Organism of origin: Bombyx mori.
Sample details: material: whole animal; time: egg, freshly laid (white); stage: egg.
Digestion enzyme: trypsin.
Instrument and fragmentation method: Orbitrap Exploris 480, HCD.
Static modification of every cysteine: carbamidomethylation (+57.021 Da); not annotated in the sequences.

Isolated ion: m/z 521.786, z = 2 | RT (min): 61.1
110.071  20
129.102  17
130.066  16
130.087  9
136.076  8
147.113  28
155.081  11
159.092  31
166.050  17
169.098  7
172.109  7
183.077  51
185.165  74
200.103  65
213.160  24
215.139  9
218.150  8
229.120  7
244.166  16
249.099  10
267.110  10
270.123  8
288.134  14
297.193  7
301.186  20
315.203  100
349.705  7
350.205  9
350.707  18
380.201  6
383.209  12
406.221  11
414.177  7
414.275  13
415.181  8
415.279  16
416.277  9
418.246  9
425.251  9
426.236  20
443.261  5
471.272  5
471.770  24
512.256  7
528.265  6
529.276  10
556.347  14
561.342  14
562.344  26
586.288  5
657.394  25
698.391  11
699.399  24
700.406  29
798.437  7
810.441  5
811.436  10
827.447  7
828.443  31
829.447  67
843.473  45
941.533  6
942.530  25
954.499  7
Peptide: AQWTLQPAK
Reliability: secure
Lower-ranked matches: none
PTMs: none
Molecular formula: C48H75N13O13
Share of listed intensity explained: 39%
Cleavages seen: 7 of 8
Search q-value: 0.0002
Observed mass: 1041.557 Da
Residues whose order the peaks leave open: A1-Q2
Interpreted peaks: {"129.10": "y1-H2O", "130.09": "y1-NH3", "147.11": "y1", "159.09": "Imm-W", "172.11": "a2", "183.08": "b2-NH3", "200.10": "b2", "218.15": "y2", "297.19": "y3-H2O", "315.20": "y3", "425.25": "y4-H2O", "426.24": "y4-NH3", "443.26": "y4", "529.28": "internal-QWTL", "556.35": "y5", "657.39": "y6", "843.47": "y7", "954.50": "y8-NH3"}